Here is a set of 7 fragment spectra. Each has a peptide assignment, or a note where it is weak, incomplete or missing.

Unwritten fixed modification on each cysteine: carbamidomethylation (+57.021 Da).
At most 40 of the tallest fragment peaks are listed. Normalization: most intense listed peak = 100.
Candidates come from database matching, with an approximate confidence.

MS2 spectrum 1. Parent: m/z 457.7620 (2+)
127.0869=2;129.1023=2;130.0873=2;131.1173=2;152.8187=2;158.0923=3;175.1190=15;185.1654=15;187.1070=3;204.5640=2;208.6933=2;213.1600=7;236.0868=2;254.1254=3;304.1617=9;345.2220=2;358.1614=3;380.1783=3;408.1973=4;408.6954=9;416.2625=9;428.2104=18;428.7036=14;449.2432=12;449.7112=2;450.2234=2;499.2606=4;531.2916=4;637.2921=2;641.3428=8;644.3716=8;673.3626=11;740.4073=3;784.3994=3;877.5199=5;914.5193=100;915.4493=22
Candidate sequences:
* NRLDAAVR [high, 95%]
Chemical formula: C37H67N15O12
Error: +0.1 ppm
Cleavages seen: 6 of 7
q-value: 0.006
Labelled peaks: [(914.5193, "p"), (175.1190, "y1"), (449.2432, "p-NH3(2+)"), (416.2625, "y4"), (644.3716, "y6"), (641.3428, "b6"), (499.2606, "b4"), (531.2916, "y5"), (740.4073, "b7"), (254.1254, "b2-NH3"), (158.0923, "y1-NH3"), (345.2220, "y3")]

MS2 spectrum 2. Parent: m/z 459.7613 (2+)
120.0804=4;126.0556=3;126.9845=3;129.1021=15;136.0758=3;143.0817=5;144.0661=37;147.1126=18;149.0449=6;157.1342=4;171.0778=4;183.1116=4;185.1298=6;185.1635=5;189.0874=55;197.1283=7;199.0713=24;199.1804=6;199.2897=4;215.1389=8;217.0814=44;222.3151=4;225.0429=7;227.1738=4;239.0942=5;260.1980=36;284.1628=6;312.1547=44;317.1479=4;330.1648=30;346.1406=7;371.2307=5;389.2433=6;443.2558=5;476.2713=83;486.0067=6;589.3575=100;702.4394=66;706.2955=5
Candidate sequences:
* DTLISELK [high, 95%]
Chemical formula: C40H71N9O15
Error: +1.2 ppm
Cleavages seen: 6 of 7
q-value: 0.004
Species: Trichoplusia ni
Labelled peaks: [(589.3575, "y5"), (476.2713, "y4"), (702.4394, "y6"), (189.0874, "a2"), (312.1547, "b3-H2O"), (217.0814, "b2"), (260.1980, "y2"), (330.1648, "b3"), (199.0713, "b2-H2O"), (147.1126, "y1"), (129.1021, "y1-H2O"), (215.1389, "TL internal"), (197.1283, "TL-H2O internal"), (199.1804, "LI-CO internal"), (389.2433, "y3"), (443.2558, "b4"), (371.2307, "y3-H2O"), (227.1738, "LI internal")]

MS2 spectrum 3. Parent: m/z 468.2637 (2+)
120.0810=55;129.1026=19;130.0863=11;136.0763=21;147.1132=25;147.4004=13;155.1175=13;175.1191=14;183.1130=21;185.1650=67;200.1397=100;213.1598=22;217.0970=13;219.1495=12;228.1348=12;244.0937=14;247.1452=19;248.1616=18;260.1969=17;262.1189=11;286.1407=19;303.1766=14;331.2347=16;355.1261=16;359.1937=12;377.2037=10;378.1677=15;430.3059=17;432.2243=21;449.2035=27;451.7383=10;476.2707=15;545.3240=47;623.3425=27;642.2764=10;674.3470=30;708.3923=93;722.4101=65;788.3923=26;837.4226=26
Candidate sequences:
* NLYDVAIK [high, 95%]
Chemical formula: C43H70N10O13
Error: +0.5 ppm
Cleavages seen: 6 of 7
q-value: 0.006
Species: Trichoplusia ni
Labelled peaks: [(200.1397, "a2"), (708.3923, "y6"), (545.3240, "y5"), (449.2035, "YDVA internal"), (147.1132, "y1"), (136.0763, "Y immonium"), (286.1407, "DVA internal"), (129.1026, "y1-H2O"), (430.3059, "y4"), (260.1969, "y2"), (331.2347, "y3"), (378.1677, "YDV internal"), (228.1348, "b2"), (130.0863, "y1-NH3")]

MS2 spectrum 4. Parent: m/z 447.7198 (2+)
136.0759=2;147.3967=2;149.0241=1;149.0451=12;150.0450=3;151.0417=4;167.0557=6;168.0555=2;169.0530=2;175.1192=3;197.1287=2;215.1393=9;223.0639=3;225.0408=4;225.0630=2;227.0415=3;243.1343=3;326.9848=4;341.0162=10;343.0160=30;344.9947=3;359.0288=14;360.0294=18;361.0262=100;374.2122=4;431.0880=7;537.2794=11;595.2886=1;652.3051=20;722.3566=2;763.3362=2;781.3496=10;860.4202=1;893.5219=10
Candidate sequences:
* LEDYAAGR [high, 95%]
Chemical formula: C38H59N11O14
Error: +0.8 ppm
Cleavages seen: 5 of 7
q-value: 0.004
Species: Trichoplusia ni
Labelled peaks: [(652.3051, "y6"), (537.2794, "y5"), (781.3496, "y7"), (215.1393, "a2"), (374.2122, "y4"), (243.1343, "b2"), (175.1192, "y1"), (763.3362, "y7-H2O"), (136.0759, "Y immonium")]

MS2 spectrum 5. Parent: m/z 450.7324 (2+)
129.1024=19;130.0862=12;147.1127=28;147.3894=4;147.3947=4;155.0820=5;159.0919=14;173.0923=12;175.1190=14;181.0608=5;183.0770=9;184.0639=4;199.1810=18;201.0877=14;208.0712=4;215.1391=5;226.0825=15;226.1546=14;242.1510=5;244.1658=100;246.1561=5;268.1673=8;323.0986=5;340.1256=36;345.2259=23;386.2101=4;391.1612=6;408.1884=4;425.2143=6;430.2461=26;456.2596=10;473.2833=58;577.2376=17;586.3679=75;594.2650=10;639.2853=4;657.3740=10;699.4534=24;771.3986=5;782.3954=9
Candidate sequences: unassigned

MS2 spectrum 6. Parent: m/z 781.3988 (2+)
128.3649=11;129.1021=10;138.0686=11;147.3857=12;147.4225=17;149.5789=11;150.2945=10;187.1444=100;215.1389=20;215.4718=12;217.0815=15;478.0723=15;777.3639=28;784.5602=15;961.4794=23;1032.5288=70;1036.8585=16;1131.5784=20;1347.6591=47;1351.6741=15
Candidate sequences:
* TISEVAAIAESEDVK [high, 90%]
Chemical formula: C66H112N16O27
Error: -3.3 ppm
Cleavages seen: 5 of 14
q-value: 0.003
Species: Trichoplusia ni
Labelled peaks: [(187.1444, "a2"), (1032.5288, "y10"), (1347.6591, "y13"), (777.3639, "y7"), (961.4794, "y9"), (1131.5784, "y11"), (215.1389, "b2"), (217.0815, "SE internal"), (129.1021, "y1-H2O")]

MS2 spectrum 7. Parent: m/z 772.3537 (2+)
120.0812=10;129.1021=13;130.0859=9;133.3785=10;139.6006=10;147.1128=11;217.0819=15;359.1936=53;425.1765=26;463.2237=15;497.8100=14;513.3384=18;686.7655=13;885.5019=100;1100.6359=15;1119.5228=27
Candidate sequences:
* DTAHFLQQEDPDK [high, 85%]
* something unlisted [very low, 15%]
Chemical formula: C66H98N18O25
Error: -1.4 ppm
Cleavages seen: 4 of 12
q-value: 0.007
Species: Trichoplusia ni
Labelled peaks: [(359.1936, "y3"), (1119.5228, "y9"), (425.1765, "b4"), (217.0819, "b2"), (129.1021, "y1-H2O"), (147.1128, "y1"), (120.0812, "F immonium"), (130.0859, "y1-NH3")]

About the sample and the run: The study's record names Spodoptera frugiperda and Trichoplusia ni. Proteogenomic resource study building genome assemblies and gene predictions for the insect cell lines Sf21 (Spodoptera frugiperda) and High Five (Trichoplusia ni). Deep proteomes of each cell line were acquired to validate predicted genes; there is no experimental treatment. Protease for the digest: trypsin. The peak lists were processed by MaxQuant, which moves fragments of known charge to their 1+ m/z.